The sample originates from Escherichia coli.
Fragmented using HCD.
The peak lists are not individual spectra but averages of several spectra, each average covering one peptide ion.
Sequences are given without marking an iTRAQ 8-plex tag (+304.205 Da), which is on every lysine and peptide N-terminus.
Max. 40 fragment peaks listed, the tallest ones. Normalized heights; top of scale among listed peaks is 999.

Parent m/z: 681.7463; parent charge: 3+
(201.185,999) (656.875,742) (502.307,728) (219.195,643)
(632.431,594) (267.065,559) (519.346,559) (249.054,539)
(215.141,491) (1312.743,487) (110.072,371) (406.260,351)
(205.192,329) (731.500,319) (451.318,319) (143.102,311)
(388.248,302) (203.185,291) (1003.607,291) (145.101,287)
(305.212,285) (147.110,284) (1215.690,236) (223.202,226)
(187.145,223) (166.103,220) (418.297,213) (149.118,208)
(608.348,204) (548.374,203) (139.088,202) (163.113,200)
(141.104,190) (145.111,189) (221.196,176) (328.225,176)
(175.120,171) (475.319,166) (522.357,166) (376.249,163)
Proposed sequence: TLIVPPDAPMRPK (confidence 0.99)
Modified residues: only the fixed ones | Share of listed intensity explained: 39% | Backbone bonds with an ion: 8 of 12 | Protein's organism: Escherichia coli
Peak assignments:
(201.185,999)(n/a) (656.875,742)(y9++) (502.307,728)(y6++) (219.195,643)(n/a)
(632.431,594)(b3) (267.065,559)(n/a) (519.346,559)(b2) (249.054,539)(n/a)
(215.141,491)(n/a) (1312.743,487)(y9) (110.072,371)(n/a) (406.260,351)(b1)
(205.192,329)(n/a) (731.500,319)(b4) (451.318,319)(y1) (143.102,311)(n/a)
(388.248,302)(n/a) (203.185,291)(n/a) (1003.607,291)(y6) (145.101,287)(n/a)
(305.212,285)(tag ion) (147.110,284)(n/a) (1215.690,236)(y8) (223.202,226)(n/a)
(187.145,223)(n/a) (166.103,220)(n/a) (418.297,213)(n/a) (149.118,208)(n/a)
(608.348,204)(y8++) (548.374,203)(y2) (139.088,202)(n/a) (163.113,200)(n/a)
(141.104,190)(n/a) (145.111,189)(n/a) (221.196,176)(n/a) (328.225,176)(n/a)
(175.120,171)(n/a) (475.319,166)(n/a) (522.357,166)(n/a) (376.249,163)(n/a)